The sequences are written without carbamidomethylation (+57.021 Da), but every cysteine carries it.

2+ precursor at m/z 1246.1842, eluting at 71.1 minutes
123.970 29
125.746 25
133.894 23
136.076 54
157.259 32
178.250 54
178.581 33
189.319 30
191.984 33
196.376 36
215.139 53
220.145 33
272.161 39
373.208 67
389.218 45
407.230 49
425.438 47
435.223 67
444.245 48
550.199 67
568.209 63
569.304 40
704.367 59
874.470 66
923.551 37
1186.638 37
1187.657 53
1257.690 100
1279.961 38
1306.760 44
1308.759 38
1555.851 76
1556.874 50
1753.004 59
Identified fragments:
373.208 y3 +PEK
444.245 y4 +A
704.367 y6 +LM(+15.99)
874.470 y8 +GI
1257.690 y13
1555.851 y17
215.139 b2 +TL
272.161 b3 +G
435.223 b4 +Y
923.551 y9-CH4SO
407.230 a4
389.218 internal-IGAF
136.076 Imm-Y
Rank 1: TLGYIGAFLGGAIAGAALGILM(+15.99)APEK
Posterior probability: 90%
Elemental formula: C115H187N27O32S; Calculated monoisotopic mass: 2490.3556 Da; Error: -0.7 ppm; Explained intensity: 47%; Cleavages seen: 9 of 25; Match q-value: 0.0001

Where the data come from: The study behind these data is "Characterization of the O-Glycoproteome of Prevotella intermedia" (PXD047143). Sample: Prevotella intermedia ATCC 25611 = DSM 20706. Recorded for this sample: strain: ATCC 25611. The digesting enzyme was trypsin. Recorded on Orbitrap Fusion Lumos.